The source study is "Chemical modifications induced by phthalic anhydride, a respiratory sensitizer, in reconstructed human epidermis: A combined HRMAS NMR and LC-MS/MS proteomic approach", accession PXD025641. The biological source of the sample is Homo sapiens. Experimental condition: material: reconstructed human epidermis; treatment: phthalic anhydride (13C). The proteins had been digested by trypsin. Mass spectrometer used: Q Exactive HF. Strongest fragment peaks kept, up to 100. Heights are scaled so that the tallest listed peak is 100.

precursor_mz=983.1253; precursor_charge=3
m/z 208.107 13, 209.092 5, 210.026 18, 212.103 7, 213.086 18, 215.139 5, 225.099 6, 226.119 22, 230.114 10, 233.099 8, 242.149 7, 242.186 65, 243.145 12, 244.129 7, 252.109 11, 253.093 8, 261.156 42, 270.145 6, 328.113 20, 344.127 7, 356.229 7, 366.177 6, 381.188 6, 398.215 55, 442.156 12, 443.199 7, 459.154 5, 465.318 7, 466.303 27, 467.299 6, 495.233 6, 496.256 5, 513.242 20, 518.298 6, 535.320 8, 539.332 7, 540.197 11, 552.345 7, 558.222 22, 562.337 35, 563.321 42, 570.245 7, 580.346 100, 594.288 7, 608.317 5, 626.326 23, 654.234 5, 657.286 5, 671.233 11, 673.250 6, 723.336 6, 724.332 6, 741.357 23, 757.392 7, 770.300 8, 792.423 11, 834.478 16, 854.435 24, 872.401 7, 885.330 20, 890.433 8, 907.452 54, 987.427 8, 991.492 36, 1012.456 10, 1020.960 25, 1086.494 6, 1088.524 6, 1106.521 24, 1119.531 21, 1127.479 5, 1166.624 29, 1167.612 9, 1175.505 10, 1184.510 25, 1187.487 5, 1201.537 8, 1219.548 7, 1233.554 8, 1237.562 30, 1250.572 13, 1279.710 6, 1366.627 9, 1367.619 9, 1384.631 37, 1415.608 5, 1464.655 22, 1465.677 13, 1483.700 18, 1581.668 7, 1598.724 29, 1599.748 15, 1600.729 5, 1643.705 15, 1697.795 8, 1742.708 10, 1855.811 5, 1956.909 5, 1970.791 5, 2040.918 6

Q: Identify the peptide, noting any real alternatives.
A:
  (pyro)-QILKNPDDPDMVDVFMDHLDIDHNK (very high)

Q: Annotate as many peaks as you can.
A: 212.10 = internal-NP, 213.09 = internal-PD, 225.10 = internal-DH-CO, 242.19 = internal-LK, 243.15 = y2-H2O+, 244.13 = y2-NH3+, 252.11 = internal-HN, 253.09 = internal-DH, 261.16 = y2+, 328.11 = internal-PDD, 344.13 = internal-PDM, 356.23 = internal-LKN, 366.18 = internal-DHL, 381.19 = y3-NH3+, 398.22 = y3+, 442.16 = internal-NPDD, 443.20 = internal-PDMV, 459.15 = internal-DPDM, 466.30 = b4+, 495.23 = y4-H2O+, 496.26 = y8++, 513.24 = y4+, 540.20 = internal-PDDPD, 558.22 = internal-PDMVD, 562.34 = b5-H2O+, 563.32 = b5-NH3+, 580.35 = b5+, 608.32 = y5-H2O+, 626.33 = y5+, 657.29 = internal-PDMVDV, 671.23 = internal-PDDPDM, 723.34 = y6-H2O+, 724.33 = y6-NH3+, 741.36 = y6+, 792.42 = b7+, 854.44 = y7+, 890.43 = b8-NH3+, 907.45 = b8+, 991.49 = y8+, 1012.46 = y17-NH3++, 1020.96 = y17++, 1106.52 = y9+, 1119.53 = b10+, 1127.48 = y19-NH3++, 1175.51 = y20-H2O++, 1184.51 = y20++, 1219.55 = y10-H2O+, 1233.55 = b11-NH3+, 1237.56 = y10+, 1250.57 = b11+, 1366.63 = y11-H2O+, 1367.62 = y11-H2O+ isotope, 1384.63 = y11+, 1464.66 = b13+, 1465.68 = y12-H2O+, 1483.70 = y12+, 1598.72 = y13+, 1697.80 = y14+, 2040.92 = y17+

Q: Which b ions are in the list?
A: b4, b5, b7, b8, b10, b11 and b13.

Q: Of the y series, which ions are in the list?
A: y2, y3, y4, y5, y6, y7, y8, y9, y10, y11, y12, y13, y14, y17 and y20.